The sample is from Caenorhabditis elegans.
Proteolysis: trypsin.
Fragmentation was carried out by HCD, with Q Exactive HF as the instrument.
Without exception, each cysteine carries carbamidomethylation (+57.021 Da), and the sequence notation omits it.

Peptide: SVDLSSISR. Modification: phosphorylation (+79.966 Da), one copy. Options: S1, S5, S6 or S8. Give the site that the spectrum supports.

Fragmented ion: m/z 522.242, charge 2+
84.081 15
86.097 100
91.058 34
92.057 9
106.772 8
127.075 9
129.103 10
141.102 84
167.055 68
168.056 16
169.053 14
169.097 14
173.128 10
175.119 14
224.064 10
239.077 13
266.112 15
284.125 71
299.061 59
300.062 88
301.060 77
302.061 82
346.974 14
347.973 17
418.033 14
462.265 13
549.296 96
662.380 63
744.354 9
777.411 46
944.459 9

S1 fits y5 at 549.296, y6 at 662.380 and y7 at 777.411; the alternative, S5, fails to. The modification must be on S1, not on S6, to fit y5 at 549.296, y6 at 662.380 and y7 at 777.411. Modification at S1 explains y5 at 549.296, y6 at 662.380 and y7 at 777.411; modification at S8 does not. The location is S1: S(ph)VDLSSISR.

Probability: 0.99
Assignments: Imm-L/I 86.097 | b2-H3PO4 169.097 | y1 175.119 | a2 239.077 | b3-H3PO4 284.125 | y4 462.265 | y5 549.296 | y6 662.380 | y7 777.411